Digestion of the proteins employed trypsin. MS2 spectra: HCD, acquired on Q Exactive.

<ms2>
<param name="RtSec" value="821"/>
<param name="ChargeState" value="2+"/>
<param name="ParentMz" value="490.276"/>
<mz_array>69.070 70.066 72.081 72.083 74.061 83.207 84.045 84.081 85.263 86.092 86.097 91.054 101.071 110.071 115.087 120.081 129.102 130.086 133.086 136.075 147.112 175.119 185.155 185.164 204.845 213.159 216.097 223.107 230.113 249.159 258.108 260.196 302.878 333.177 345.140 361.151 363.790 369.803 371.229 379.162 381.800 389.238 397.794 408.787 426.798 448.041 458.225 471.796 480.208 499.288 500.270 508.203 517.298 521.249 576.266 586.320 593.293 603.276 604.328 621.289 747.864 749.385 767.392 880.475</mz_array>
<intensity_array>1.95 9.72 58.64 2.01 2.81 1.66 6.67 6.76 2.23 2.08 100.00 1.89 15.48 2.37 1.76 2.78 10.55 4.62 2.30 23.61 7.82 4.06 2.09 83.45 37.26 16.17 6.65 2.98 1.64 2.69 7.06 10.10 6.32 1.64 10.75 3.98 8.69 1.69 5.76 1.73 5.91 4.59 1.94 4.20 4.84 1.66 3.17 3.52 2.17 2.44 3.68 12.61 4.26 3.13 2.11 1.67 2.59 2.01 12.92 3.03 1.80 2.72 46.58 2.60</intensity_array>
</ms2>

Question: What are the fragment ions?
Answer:
- y(1), 147.112
- y(2), 260.196
- y(3), 389.238
- y(4), 517.298
- y(5), 604.328
- y(6), 767.392
- y(7), 880.475
- b(2), 213.159
- y(1)-H2O, 129.102
- y(1)-NH3, 130.086
- y(3)-H2O, 371.229
- y(4)-H2O, 499.288
- y(4)-NH3, 500.270
- y(5)-H2O, 586.320
- y(6)-H2O, 749.385
- a(2), 185.164
- int. SQ, 216.097
- int. QE-CO, 230.113
- int. QE, 258.108
- int. SQE, 345.140
- int. YSQ-H2O, 361.151
- int. YSQ, 379.162
- int. SQEL, 458.225
- int. YSQE, 508.203
- immonium V, 72.081
- immonium E-H2O, 84.045
- immonium K-NH3, 84.081
- immonium L/I, 86.097
- immonium Q, 101.071
- immonium Y, 136.075

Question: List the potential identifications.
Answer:
1. VIYSQELK (prob. 99%)

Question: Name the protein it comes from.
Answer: F-box only protein 40 (Fbxo40, P62932), residues 536 to 543.

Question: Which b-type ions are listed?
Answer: b2.

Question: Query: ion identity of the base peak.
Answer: m/z 86.097: immonium L/I, the immonium ion of leucine or isoleucine.

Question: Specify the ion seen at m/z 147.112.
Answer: The peak at m/z 147.112 comes from y(1), that is, the last residue (K), charge 1+.